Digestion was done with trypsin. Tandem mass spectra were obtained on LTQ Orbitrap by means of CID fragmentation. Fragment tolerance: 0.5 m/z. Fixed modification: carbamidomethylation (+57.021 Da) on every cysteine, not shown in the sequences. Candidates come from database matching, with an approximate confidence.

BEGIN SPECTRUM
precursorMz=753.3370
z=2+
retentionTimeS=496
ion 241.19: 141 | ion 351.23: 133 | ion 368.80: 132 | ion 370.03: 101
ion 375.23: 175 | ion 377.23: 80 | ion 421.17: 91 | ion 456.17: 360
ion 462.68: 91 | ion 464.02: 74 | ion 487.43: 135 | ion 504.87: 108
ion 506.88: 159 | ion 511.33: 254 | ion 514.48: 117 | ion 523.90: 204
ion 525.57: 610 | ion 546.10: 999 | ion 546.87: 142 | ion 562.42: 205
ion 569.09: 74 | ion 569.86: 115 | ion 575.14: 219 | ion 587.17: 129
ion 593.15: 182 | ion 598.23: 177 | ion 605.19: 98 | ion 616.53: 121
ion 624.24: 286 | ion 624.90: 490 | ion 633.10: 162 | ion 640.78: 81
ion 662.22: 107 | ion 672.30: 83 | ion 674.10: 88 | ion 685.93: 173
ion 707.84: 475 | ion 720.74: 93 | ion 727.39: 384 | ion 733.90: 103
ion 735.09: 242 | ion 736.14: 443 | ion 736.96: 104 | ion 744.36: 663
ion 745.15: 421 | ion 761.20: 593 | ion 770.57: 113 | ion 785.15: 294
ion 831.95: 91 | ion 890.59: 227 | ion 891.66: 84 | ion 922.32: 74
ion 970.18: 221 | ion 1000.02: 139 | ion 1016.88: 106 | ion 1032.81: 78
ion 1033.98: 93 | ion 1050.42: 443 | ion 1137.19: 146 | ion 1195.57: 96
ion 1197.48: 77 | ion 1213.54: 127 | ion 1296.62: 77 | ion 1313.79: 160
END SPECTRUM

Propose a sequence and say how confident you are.
#1 [Gln->pyro-Glu]-QEQSCESKGNVTR 99%

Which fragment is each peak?
b(2) at 241.19; b(3)-18 at 351.23; y(3) at 375.23; b(4) at 456.17; y(9)^2+ at 525.57; y(5) at 546.10; y(10)^2+ at 569.09; b(5)-18 at 598.23; y(6) at 674.10; precursor-18^2+ at 744.36; y(7) at 761.20; y(8) at 890.59; y(8) isotope at 891.66; y(9) at 1050.42; b(11)-17 at 1213.54

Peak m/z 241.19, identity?
Peak m/z 241.19 -> b(2): the first 2 residues (QE), charge 1+.

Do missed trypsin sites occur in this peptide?
1, namely after K8.

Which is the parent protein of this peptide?
tRNA-binding protein (C8U37_10147, A0A2T5IQW1), residues 26 to 38.